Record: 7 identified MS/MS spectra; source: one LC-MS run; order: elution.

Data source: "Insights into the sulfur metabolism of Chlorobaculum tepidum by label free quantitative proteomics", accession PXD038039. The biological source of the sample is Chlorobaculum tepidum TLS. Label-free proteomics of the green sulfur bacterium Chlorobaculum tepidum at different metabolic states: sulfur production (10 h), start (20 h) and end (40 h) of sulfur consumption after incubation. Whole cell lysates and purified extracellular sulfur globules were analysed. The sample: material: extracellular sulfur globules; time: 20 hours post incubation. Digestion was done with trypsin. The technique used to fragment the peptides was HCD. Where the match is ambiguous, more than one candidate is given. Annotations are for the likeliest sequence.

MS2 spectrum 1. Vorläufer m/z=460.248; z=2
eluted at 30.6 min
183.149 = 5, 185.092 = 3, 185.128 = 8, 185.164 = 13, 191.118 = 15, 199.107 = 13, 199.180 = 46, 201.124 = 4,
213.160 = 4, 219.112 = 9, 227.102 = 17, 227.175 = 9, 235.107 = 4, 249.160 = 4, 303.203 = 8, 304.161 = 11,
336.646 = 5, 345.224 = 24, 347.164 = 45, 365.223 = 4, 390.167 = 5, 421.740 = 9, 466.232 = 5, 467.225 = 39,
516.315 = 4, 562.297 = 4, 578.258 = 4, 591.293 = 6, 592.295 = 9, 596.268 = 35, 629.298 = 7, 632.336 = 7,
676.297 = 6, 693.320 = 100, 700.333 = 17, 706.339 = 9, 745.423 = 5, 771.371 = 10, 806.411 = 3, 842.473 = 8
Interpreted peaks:
mz,ion
199.107,internal-PE-28
199.180,a(2)
227.102,internal-PE
227.175,b(2)
304.161,y(2)
347.164,y(5)(2+)
390.167,internal-PEY
467.225,y(3)
578.258,y(4)-18
596.268,y(4)
676.297,y(5)-17
693.320,y(5)
806.411,y(6)
Candidate sequences: {"ILPEYER": "almost certain, 99%"}
Intensity explained: 62%

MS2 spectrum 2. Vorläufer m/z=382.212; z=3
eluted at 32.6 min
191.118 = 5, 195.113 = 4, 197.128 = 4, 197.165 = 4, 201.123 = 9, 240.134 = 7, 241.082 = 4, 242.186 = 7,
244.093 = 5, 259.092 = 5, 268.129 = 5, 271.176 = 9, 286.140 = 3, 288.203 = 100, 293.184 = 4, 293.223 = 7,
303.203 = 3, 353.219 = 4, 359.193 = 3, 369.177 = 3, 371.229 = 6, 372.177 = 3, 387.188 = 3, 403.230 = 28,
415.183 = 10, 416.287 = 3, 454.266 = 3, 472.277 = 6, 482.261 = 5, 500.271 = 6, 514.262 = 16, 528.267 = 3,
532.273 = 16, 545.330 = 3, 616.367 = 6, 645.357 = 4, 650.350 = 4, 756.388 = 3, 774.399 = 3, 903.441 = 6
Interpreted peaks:
mz,ion
241.082,internal-EE-18
242.186,b(2)
259.092,internal-EE
271.176,y(2)-17
288.203,y(2)
353.219,b(3)-18
369.177,internal-KEE-18
371.229,b(3)
372.177,internal-EEL
387.188,internal-KEE
403.230,y(3)
472.277,a(4)
482.261,b(4)-18
500.271,b(4)
514.262,y(4)-18
532.273,y(4)
645.357,y(5)
756.388,y(6)-18
774.399,y(6)
903.441,y(7)
Candidate sequences: {"LKEELEDLR": "almost certain, 99%"}
Intensity explained: 71%

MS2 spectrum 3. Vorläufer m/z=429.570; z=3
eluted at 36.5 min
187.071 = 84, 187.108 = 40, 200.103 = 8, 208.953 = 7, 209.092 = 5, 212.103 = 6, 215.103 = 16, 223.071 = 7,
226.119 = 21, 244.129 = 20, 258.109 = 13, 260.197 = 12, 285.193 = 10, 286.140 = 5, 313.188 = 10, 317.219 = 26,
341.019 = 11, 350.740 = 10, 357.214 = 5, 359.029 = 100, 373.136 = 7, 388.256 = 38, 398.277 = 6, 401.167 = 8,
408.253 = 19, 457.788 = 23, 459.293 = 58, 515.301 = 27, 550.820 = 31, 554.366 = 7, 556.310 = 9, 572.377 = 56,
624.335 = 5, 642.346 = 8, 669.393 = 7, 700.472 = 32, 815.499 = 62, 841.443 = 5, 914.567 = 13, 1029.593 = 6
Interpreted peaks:
mz,ion
187.071,b(2)
187.108,internal-DV-28
200.103,internal-AAG
215.103,internal-DV
244.129,internal-DK
258.109,b(3)
260.197,y(2)
286.140,internal-ADV
313.188,internal-LAAG
317.219,y(3)
350.740,y(7)(2+)
357.214,internal-DKL
373.136,b(4)
388.256,y(4)
401.167,internal-ADVD
408.253,y(8)(2+)
457.788,y(9)(2+)
459.293,y(5)
515.301,y(10)(2+)
550.820,y(11)(2+)
572.377,y(6)
700.472,y(7)
815.499,y(8)
914.567,y(9)
1029.593,y(10)
Candidate sequences: {"DAADVDKLAAGLK": "almost certain, 99%"}
Intensity explained: 75%

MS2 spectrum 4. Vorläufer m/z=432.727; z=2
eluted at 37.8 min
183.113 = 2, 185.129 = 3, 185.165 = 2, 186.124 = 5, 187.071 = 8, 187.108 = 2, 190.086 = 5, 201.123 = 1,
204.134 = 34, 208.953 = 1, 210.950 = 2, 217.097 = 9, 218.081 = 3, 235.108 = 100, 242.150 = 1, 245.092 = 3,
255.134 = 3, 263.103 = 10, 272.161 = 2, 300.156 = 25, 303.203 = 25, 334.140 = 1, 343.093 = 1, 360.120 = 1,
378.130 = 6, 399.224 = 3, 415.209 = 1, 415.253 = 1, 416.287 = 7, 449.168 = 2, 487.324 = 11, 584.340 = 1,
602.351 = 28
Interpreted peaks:
mz,ion
185.129,internal-AL
186.124,y(2)-18
187.071,internal-DA
187.108,y(2)-17
204.134,y(2)
235.108,a(2)
245.092,b(2)-18
263.103,b(2)
300.156,internal-DAL
303.203,y(3)
334.140,internal-FDA
360.120,b(3)-18
378.130,b(3)
399.224,internal-DALV
416.287,y(4)
449.168,b(4)
487.324,y(5)
584.340,y(6)-18
602.351,y(6)
Candidate sequences: {"DFDALVGK": "almost certain, 99%"}
Intensity explained: 89%

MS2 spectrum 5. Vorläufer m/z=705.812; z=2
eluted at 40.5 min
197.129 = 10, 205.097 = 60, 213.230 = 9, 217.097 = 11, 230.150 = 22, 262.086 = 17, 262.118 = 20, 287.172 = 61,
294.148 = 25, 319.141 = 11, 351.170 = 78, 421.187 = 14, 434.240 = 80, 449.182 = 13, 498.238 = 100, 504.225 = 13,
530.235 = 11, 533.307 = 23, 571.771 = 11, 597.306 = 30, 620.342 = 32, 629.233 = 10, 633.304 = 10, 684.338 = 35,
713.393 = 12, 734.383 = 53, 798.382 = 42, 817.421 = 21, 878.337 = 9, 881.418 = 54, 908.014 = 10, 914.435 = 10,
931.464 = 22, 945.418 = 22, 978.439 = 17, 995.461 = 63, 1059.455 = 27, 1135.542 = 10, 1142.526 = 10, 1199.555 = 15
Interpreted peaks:
mz,ion
205.097,b(2)
230.150,y(2)-64
262.086,internal-NM[Oxidation]
262.118,internal-FN
287.172,y(3)-64
294.148,y(2)
319.141,internal-GFN
351.170,y(3)
434.240,y(4)-64
449.182,b(4)-17
498.238,y(4)
530.235,y(9)(2+)
533.307,y(5)-64
597.306,y(5)
620.342,y(6)-64
684.338,y(6)
734.383,y(7)-64
798.382,y(7)
881.418,y(8)-64
945.418,y(8)
995.461,y(9)-64
1059.455,y(9)
1142.526,y(10)-64
1199.555,y(11)-64
Candidate sequences: {"FGFNM[Oxidation]NSVFGM[Oxidation]K": "almost certain, 99%"}
Intensity explained: 82%

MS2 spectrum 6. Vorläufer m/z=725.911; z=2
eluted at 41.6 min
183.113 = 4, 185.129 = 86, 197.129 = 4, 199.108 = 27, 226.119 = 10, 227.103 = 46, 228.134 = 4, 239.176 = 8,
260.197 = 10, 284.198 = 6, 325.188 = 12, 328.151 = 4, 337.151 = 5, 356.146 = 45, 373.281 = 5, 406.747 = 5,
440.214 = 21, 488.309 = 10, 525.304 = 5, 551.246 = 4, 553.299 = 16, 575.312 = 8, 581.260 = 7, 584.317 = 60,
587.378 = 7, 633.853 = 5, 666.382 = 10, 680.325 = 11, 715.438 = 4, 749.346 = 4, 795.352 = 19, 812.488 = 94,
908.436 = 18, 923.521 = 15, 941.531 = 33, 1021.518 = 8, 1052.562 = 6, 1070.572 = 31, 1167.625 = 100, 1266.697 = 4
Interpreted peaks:
mz,ion
185.129,b(2)
197.129,internal-VP
199.108,internal-PE-28
226.119,internal-PQ
227.103,internal-PE
228.134,internal-QV
260.197,y(2)
284.198,b(3)
325.188,internal-PQV
356.146,internal-PEE
373.281,y(3)
406.747,y(7)(2+)
440.214,internal-PQVD
488.309,y(4)
553.299,internal-PQVDI
575.312,y(10)-18(2+)
581.260,internal-PEEPQ
584.317,y(10)(2+)
587.378,y(5)
633.853,y(11)(2+)
666.382,internal-PQVDII
680.325,internal-PEEPQV
715.438,y(6)
812.488,y(7)
923.521,y(8)-18
941.531,y(8)
1052.562,y(9)-18
1070.572,y(9)
1167.625,y(10)
1266.697,y(11)
Candidate sequences: {"LAVPEEPQVDIIK": "almost certain, 99%"}
Intensity explained: 90%

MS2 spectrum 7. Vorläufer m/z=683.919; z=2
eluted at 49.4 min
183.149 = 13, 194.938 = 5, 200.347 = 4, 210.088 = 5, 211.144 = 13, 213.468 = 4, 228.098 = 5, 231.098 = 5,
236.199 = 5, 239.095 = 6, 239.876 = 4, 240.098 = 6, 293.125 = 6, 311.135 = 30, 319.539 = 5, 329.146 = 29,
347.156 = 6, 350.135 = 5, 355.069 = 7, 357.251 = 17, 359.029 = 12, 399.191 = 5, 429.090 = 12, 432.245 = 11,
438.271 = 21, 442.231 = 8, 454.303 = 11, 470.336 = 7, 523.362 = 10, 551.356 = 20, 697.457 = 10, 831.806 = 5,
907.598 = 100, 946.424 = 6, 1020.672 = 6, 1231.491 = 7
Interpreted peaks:
mz,ion
183.149,internal-IP-28
211.144,internal-IP
228.098,b(3)-18
329.146,b(4)-18
347.156,b(4)
357.251,y(3)
438.271,internal-PILN
442.231,b(5)-18
454.303,y(8)(2+)
470.336,y(4)
551.356,internal-PILNL
697.457,y(6)
907.598,y(8)
1020.672,y(9)
Candidate sequences: {"ASSTIPILNLPIK": "highly likely, 90%"}
Intensity explained: 62%